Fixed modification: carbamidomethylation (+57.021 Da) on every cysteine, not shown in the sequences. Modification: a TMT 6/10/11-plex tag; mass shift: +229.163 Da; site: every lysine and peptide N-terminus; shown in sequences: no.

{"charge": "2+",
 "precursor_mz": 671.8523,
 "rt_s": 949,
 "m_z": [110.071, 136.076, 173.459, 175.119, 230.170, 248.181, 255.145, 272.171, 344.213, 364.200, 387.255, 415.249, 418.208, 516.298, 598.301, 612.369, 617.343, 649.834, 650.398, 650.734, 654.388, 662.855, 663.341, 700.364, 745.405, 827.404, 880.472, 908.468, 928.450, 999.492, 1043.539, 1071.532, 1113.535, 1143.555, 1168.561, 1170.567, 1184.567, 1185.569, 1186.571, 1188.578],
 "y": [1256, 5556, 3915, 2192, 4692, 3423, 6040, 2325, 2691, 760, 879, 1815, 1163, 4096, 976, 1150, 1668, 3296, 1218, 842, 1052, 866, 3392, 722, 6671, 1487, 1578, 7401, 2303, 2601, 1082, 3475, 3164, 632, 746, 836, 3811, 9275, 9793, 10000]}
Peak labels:
ion	m/z
immonium Y	136.076
y1	175.119
tag ion	230.170
y2-NH3	255.145
y2	272.171
b1	344.213
a2	387.255
b2	415.249
y3-NH3	418.208
b3	516.298
y4	598.301
b4	617.343
prec-NH3^2	663.341
b5	745.405
y6	827.404
a6	880.472
b6	908.468
y7	928.450
y8	999.492
a7	1043.539
b7	1071.532
Plausible peptides:
#1 NATTQYYPR: very high, 99%
Molecular formula: C57[13C]4H92N15[15N]O18
Theoretical neutral mass: 1341.6880 Da
Explained intensity: 53%
Backbone bonds with an ion: 8 of 8
Taxon: Homo sapiens
Neutral mass: 1341.690 Da
Stretches of unproven order: none

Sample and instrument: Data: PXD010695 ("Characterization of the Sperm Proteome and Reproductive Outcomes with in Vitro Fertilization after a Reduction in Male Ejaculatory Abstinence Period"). In terms of species, the sample is from Homo sapiens. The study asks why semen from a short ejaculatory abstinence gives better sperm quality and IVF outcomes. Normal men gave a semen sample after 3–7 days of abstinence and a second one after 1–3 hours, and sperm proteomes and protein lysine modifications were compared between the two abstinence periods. Sample details: material: sperm from semen; clinical group: normal. Proteolytic enzyme: trypsin. How were the spectra acquired? On Orbitrap Fusion, using HCD.